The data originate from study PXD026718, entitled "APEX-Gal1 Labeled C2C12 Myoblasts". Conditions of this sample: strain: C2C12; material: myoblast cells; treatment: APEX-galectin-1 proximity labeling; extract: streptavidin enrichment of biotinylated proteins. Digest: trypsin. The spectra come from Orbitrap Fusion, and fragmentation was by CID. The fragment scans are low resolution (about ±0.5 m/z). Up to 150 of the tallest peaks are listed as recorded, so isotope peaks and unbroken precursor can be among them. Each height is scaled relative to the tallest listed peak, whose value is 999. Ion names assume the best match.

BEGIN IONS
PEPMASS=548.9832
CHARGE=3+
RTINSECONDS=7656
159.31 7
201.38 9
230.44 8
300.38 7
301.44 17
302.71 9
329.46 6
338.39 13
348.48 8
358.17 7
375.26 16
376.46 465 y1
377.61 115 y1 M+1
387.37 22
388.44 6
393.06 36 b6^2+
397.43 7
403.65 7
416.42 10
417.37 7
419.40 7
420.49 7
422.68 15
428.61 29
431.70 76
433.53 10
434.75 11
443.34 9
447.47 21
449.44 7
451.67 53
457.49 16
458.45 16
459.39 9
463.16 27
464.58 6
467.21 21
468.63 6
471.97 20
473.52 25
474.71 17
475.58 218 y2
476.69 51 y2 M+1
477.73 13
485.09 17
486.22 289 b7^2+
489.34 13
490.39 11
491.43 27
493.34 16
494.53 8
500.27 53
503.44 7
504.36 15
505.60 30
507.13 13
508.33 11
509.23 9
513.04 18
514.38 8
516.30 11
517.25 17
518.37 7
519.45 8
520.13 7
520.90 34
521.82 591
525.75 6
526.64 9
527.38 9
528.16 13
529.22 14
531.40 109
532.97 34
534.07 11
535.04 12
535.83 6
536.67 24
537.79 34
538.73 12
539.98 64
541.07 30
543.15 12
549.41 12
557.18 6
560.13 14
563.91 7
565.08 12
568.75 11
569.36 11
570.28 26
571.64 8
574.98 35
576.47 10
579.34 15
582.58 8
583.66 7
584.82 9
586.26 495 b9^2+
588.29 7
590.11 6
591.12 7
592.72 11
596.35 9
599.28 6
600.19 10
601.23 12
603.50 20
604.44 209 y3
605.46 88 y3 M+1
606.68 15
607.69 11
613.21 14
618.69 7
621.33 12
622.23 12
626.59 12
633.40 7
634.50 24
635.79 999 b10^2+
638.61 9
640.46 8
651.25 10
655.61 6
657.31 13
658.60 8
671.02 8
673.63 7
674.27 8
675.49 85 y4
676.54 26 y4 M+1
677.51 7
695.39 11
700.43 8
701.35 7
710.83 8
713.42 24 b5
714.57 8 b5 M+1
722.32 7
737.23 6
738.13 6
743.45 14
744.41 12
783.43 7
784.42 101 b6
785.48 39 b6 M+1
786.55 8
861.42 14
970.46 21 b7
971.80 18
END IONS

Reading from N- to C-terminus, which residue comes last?
K (lysine).

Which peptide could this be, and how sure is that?
[TMT6plex]-ADPSLAWAEVK[TMT6plex]
Conf.: 99%
Competing matches: n/a

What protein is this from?
N-acetylated-alpha-linked acidic dipeptidase 2 (Naalad2, Q9CZR2), residues 709 to 719.

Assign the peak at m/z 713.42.
It is b5 at m/z 713.42: the first 5 residues (ADPSL), charge 1+.